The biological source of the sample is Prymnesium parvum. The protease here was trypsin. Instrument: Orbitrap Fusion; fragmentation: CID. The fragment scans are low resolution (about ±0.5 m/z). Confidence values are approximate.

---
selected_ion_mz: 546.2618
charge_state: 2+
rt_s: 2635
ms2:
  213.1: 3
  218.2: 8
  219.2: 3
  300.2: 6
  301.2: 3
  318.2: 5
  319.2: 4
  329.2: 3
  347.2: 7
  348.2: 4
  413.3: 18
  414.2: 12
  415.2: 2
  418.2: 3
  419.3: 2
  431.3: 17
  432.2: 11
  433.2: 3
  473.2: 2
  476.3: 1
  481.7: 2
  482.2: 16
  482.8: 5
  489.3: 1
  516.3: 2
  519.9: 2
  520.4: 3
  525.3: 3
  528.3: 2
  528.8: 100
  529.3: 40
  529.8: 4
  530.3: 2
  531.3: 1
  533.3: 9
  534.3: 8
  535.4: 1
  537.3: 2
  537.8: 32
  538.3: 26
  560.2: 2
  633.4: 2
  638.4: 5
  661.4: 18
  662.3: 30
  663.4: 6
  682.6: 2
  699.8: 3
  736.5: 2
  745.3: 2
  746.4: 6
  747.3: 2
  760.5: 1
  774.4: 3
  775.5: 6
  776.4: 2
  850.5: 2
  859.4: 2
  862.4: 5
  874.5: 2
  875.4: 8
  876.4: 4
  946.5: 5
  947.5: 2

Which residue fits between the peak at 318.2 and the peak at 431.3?
Observed 113.1, residue mass 113.1, matched to leucine or isoleucine (L/I).

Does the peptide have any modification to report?
Yes. To be listed: acetylation on the N-terminus.

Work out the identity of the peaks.
213.1 -> b_2-H2O, 218.2 -> y_2, 300.2 -> b_3-H2O, 318.2 -> b_3, 329.2 -> y_3-H2O, 347.2 -> y_3, 413.3 -> b_4-H2O, 418.2 -> y_4, 431.3 -> b_4, 482.2 -> y_9^2+, 533.3 -> y_5, 661.4 -> y_6, 745.3 -> b_7, 774.4 -> y_7, 874.5 -> b_8

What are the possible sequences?
(+42.01)-STSLQDAEAK, 99%

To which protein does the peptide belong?
Crinkler (CRN) family protein (AB1Y20_007406, A0AB34IUX1), residues 2 to 11; it is shared, with other genes numbering 5.